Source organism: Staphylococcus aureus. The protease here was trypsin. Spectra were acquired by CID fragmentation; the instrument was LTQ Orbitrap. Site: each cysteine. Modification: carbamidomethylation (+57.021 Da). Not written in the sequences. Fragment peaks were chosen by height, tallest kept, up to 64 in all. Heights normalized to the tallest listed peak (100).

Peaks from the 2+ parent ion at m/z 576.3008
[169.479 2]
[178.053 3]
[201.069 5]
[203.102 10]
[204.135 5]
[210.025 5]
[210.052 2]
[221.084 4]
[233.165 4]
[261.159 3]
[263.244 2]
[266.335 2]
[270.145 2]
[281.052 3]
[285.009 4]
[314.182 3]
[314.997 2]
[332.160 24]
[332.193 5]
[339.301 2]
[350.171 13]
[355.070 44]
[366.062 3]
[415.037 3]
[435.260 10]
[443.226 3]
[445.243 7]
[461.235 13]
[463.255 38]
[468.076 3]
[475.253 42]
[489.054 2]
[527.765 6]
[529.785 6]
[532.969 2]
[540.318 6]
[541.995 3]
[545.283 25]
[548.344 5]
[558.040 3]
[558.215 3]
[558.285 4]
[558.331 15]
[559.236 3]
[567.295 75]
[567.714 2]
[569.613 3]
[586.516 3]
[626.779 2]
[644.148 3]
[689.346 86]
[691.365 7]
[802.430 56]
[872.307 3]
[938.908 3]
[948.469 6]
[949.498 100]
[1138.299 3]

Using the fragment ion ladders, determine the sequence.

The precursor appears at m/z 576.3008 with charge 2+; its neutral mass is 1150.587 Da.

y ions, from the C-terminus, starting at water plus a proton (19.018):
y2 204.135: +185.117 = possibly G + K (order not shown)
y3 332.193: +128.058 = Q
y4 461.235: +129.042 = E
y6 689.346: +228.111 = possibly D + L/I, or E + V, or M + P (order not shown)
y7 802.430: +113.084 = L/I
y8 949.498: +147.068 = F
What is left from the last y ion to MH+: 202.10 = possibly A + M, or T + T (order not shown)

Beginning at a proton (1.007), read the b ions from the N-terminus:
b2 203.102: +202.095 = possibly A + M, or T + T (order not shown)
b3 350.171: +147.069 = F
b4 463.255: +113.084 = L/I
b6 691.365: +228.110 = possibly D + L/I, or E + V, or M + P (order not shown)
b8 948.469: +257.104 = possibly A + W, or E + Q (order not shown)
Difference between MH+ less water and the last b ion: 185.11 = possibly G + K (order not shown)

Result: {202.095}FL{228.110}EQ{185.117}, incomplete where a mass is shown. Leu and Ile weigh the same, so both are written L.

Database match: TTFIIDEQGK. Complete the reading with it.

TT weighs 202.095, for the gap of 202.095.
ID weighs 228.111, for the gap of 228.110.
GK weighs 185.116, for the gap of 185.117.
Its calculated mass is 1150.587 Da, and the precursor gives 1150.587.

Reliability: very strong
Labelled peaks:
203.102  b2
204.135  y2
233.165  int FI-CO
261.159  int FI
314.182  y3-H2O
332.160  b3-H2O
332.193  y3
350.171  b3
435.260  a4
443.226  y4-H2O
445.243  b4-H2O
461.235  y4
463.255  b4
475.253  y8++
558.331  b5-H2O
559.236  y5-NH3
567.295  p-H2O++
689.346  y6
691.365  b6
802.430  y7
948.469  b8
949.498  y8